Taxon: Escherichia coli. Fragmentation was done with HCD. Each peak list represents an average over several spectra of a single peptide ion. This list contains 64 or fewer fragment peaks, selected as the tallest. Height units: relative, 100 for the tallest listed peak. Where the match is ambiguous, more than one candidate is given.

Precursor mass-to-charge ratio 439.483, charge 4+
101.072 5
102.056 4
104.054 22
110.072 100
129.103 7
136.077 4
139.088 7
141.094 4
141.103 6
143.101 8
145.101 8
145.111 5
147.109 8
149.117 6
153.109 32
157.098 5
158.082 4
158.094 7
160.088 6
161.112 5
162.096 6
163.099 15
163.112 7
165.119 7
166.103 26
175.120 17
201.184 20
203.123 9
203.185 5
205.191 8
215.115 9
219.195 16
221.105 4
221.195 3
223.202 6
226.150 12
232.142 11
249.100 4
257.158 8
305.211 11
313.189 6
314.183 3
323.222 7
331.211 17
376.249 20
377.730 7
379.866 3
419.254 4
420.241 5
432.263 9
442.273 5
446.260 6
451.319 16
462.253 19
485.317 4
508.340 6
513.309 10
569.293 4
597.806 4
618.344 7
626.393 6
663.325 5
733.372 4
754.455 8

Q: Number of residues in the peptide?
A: It contains 13 residues.

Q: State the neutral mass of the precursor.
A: The calculation (m/z − 1.00728) × 4 returns 1753.903 Da.

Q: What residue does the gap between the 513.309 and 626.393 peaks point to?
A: It works out to 113.084, which fits leucine or isoleucine (L/I) (residue mass 113.084).

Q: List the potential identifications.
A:
- [iTRAQ8plex]-AHLQHMDGVMVGR [99%]

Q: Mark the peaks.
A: immonium H at 110.072, immonium M at 104.054, b1 at 376.249, y4 at 462.253, y1 at 175.120, y3 at 331.211, tag ion at 305.211, y2 at 232.142, b2 at 513.309, y2-NH3 at 215.115, b2(2+) at 257.158, b4 at 754.455, y1-NH3 at 158.094, y6 at 618.344, b4(2+) at 377.730, int GV-CO at 129.103, b5(2+) at 446.260, b3 at 626.393, int GV at 157.098, immonium Q at 101.072, b8(2+) at 597.806, y7 at 733.372, a2 at 485.317, b7(2+) at 569.293, b7(3+) at 379.866, y3-NH3 at 314.183